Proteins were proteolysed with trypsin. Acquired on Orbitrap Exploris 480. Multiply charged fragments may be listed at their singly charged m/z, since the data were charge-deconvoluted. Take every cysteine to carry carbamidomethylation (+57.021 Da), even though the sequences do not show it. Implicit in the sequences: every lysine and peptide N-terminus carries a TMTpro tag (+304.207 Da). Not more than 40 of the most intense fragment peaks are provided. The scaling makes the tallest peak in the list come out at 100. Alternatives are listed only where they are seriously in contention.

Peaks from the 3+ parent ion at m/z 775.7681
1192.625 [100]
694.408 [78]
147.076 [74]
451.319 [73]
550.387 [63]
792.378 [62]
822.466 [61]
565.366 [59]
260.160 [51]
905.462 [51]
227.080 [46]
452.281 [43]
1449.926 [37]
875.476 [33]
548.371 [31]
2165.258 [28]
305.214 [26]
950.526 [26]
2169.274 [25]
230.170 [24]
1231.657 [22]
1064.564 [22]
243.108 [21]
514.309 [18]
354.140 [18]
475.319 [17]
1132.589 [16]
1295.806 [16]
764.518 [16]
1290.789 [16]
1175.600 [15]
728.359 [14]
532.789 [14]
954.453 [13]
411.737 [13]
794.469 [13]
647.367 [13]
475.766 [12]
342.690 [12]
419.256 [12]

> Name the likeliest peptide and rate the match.
FLEQQNKALAAELNQ
Match probability: 0.90

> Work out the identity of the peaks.
147.08: y1
243.11: y2-H2O
305.21: tag ion
452.28: b1
565.37: b2
694.41: b3
794.47: a4
822.47: b4
950.53: b5
1064.56: b6

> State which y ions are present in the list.
y1.

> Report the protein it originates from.
Glial fibrillary acidic protein (Gfap, P47819), residues 87 to 101.

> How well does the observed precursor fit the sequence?
Taking 775.7735 as the calculated m/z, the error equals -6.9 ppm.

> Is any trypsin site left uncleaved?
The enzyme failed to cut after K7, giving a count of 1.